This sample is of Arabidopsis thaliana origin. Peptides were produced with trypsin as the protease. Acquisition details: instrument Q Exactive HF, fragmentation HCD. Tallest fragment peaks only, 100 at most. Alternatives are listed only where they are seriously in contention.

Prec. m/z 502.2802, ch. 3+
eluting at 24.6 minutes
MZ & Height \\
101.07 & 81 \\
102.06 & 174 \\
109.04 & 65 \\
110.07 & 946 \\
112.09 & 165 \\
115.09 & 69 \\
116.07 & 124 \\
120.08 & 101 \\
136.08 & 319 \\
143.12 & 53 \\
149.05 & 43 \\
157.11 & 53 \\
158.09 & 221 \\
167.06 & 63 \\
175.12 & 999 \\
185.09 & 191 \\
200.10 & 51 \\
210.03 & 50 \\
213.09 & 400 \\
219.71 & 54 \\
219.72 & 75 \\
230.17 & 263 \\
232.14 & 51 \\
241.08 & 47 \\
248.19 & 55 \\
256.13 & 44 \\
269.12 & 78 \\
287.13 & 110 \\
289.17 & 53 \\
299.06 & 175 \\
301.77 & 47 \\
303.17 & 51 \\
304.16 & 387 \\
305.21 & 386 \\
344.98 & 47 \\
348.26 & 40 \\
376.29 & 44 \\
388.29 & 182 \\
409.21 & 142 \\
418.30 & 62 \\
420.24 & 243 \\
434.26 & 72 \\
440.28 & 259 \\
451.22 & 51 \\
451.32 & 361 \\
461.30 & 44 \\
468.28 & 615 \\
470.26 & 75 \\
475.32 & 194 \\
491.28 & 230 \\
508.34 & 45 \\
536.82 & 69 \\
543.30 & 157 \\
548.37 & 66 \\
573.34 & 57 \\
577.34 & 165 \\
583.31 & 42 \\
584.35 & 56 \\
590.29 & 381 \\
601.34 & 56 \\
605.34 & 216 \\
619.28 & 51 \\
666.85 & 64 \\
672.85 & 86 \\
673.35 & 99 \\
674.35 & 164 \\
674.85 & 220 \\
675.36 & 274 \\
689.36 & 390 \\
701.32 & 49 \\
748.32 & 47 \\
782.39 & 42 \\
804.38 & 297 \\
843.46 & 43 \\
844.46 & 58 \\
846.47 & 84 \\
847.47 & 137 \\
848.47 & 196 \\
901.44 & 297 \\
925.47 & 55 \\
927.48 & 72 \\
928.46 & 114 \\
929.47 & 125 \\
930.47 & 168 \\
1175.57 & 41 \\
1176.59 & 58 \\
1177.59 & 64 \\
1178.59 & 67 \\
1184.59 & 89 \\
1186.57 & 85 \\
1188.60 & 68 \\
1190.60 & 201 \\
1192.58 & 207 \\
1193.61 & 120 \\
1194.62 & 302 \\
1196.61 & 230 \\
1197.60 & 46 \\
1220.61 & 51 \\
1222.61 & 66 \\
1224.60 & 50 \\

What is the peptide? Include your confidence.
#1 [TMTpro]-DYGK[TMTpro]EER (confidence 95%)

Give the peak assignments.
imm(E) at 102.06, imm(R-NH3) at 112.09, imm(Y) at 136.08, y1-H2O at 157.11, y1-NH3 at 158.09, y1 at 175.12, y2-NH3 at 287.13, y4^3 at 289.17, y2 at 304.16, cleaved tag at 305.21, b1 at 420.24, b4^2 at 536.82, y6^2 at 543.30, b2 at 583.31, b5^2 at 601.34
Probable co-eluting peptide: [TMTpro]-YHPDVSAQER/3 at m/z 502.60, with y5 at 590.29, b2 at 605.34, y6 at 689.36, y7 at 804.38, y8 at 901.44